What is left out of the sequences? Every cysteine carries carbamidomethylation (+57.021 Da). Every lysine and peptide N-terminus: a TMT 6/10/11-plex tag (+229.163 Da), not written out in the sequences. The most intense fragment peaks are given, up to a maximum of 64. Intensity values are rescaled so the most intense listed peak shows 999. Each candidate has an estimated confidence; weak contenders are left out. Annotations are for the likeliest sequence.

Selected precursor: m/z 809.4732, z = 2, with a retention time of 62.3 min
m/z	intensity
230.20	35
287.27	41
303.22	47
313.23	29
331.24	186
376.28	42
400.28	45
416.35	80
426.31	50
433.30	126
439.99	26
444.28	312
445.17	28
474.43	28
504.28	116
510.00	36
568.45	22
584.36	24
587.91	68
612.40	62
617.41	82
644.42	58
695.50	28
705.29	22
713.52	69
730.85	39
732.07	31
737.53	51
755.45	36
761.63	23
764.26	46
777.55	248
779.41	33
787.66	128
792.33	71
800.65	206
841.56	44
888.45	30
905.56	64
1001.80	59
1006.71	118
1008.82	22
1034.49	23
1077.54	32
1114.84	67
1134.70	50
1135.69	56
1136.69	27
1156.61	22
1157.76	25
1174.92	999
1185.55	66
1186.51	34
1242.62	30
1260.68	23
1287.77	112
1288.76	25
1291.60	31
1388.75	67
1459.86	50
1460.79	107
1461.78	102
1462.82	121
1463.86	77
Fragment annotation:
m/z 376.28: y1
m/z 433.30: y2
m/z 504.28: y3
m/z 617.41: y4
m/z 777.55: y5
m/z 905.56: y6
m/z 1006.71: y7
m/z 1077.54: y8
m/z 1174.92: y9
m/z 587.91: y9++
m/z 1287.77: y10
m/z 644.42: y10++
m/z 331.24: b1
m/z 444.28: b2
m/z 612.40: b4
m/z 713.52: b5
m/z 841.56: b6
m/z 1114.84: b8
m/z 1185.55: b9
m/z 1242.62: b10
m/z 888.45: y6-NH3
m/z 1156.61: y9-H2O
m/z 426.31: b2-H2O
m/z 695.50: b5-H2O
m/z 303.22: a1
m/z 584.36: a4
m/z 416.35: a2 or y2-NH3
m/z 800.65: precursor-H2O++
m/z 445.17: b2 isotope
m/z 1186.51: b9 isotope
m/z 1288.76: y10 isotope
Proposed sequence: TLPATQCLAGK [99%]
Elemental formula: C65[13C]8H126N16[15N]2O20S | Share of listed intensity explained: 69% | Backbone bonds with an ion: 10 of 10 | Protein: Immunoglobulin heavy constant alpha 1 (IGHA1, P01876) | Location: 71-81 | Stretches of unproven order: none

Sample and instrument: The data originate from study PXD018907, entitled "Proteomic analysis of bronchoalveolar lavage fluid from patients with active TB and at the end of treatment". Taxon: Homo sapiens. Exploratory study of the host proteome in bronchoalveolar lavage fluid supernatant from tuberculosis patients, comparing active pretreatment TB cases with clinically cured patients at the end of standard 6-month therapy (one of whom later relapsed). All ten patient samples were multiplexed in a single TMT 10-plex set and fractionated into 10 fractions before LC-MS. Conditions of this sample: material: bronchoalveolar lavage fluid supernatant; mixed groups: active TB pretreatment and end of treatment in one TMT set; extract: albumin and IgG depleted, C18 StageTip fractionated peptides; fraction: fraction 5. The digesting enzyme was trypsin. Instrument = Orbitrap Fusion Lumos; fragmentation = CID. Fragments were measured at unit resolution, so match them within 0.5 m/z.